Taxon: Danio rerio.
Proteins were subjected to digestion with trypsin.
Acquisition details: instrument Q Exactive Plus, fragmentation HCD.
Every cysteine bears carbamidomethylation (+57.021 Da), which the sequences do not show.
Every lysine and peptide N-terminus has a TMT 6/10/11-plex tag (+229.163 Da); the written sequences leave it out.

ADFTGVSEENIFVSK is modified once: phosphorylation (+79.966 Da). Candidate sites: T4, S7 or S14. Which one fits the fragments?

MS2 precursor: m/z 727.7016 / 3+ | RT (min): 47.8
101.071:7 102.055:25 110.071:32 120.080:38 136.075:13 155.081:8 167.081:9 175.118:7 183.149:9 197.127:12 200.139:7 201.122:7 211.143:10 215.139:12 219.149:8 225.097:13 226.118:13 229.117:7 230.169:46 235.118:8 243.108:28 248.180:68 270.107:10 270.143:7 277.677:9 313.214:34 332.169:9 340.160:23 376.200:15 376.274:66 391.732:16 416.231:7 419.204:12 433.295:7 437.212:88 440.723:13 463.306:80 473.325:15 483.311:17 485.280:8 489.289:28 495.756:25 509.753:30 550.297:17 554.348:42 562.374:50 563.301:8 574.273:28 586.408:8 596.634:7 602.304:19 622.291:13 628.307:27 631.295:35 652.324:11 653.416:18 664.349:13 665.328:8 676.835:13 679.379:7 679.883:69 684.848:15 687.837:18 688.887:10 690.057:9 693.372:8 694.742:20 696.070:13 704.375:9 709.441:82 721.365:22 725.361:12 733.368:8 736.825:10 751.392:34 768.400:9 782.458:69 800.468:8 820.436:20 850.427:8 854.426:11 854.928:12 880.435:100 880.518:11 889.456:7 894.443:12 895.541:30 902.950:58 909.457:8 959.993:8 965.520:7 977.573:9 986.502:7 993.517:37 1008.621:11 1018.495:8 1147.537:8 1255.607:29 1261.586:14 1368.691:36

Compatible with b4+ at 664.349, b5+ at 721.365 and b6+ at 820.436: S7. Not compatible: T4. S7, not S14, is consistent with y2+ at 463.306, y3+ at 562.374 and y4+ at 709.441. S7 bears the modification, and the peptide is ADFTGVS[Phospho]EENIFVSK.

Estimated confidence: high
Interpreted peaks: 102.055 -> imm E, 120.080 -> imm F, 230.169 -> intact tag, 376.274 -> y1+, 416.231 -> b2+, 463.306 -> y2+, 562.374 -> y3+, 563.301 -> b3+, 664.349 -> b4+, 693.372 -> a5+, 709.441 -> y4+, 721.365 -> b5+, 820.436 -> b6+, 889.456 -> b7-H3PO4+, 1018.495 -> b8-H3PO4+, 1147.537 -> b9-H3PO4+, 1261.586 -> b10-H3PO4+